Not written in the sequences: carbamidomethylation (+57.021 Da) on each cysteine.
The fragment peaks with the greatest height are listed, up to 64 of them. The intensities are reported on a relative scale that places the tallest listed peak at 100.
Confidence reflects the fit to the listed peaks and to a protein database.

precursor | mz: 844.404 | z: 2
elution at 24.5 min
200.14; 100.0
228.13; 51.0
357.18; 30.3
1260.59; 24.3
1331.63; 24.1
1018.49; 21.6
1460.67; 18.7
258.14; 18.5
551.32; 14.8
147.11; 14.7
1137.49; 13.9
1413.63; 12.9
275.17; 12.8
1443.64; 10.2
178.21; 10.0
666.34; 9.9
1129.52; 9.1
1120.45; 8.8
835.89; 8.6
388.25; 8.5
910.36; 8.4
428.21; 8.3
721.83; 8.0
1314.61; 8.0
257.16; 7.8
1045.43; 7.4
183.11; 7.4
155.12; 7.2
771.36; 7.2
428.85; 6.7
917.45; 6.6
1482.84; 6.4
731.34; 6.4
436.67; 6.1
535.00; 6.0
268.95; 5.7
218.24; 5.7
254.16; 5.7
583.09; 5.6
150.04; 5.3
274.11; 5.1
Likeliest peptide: NIEANQTNHDYLQK
Conf.: 99%
PTMs: none; Molecular formula: C71H110N22O26; Calculated monoisotopic mass: 1686.7962 Da; Intensity explained: 81%; Bond coverage: 10 of 13; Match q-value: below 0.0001; Measured neutral mass: 1686.793 Da; Residues the ladder does not order: N1-I2, N5-Q6, N8-H9
Assigned peaks: 147.11 is y1, 200.14 is a2, 228.13 is b2, 257.16 is y2-H2O, 258.14 is y2-NH3, 275.17 is y2, 357.18 is b3, 388.25 is y3, 428.21 is b4, 551.32 is y4, 666.34 is y5, 721.83 is y12-H2O²⁺, 771.36 is b7, 835.89 is p-NH3²⁺, 917.45 is y7, 1018.49 is y8, 1120.45 is b10-NH3, 1129.52 is y9-NH3, 1137.49 is b10, 1260.59 is y10, 1314.61 is y11-NH3, 1331.63 is y11, 1413.63 is b12, 1443.64 is y12-NH3, 1460.67 is y12

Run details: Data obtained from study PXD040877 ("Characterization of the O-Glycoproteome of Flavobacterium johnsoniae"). Sample organism: Flavobacterium johnsoniae UW101. Conditions of this sample: strain: UW101; extract: SDS-PAGE gel bands, trypsin digest. The protease here was trypsin. The instrument used was Orbitrap Fusion Lumos.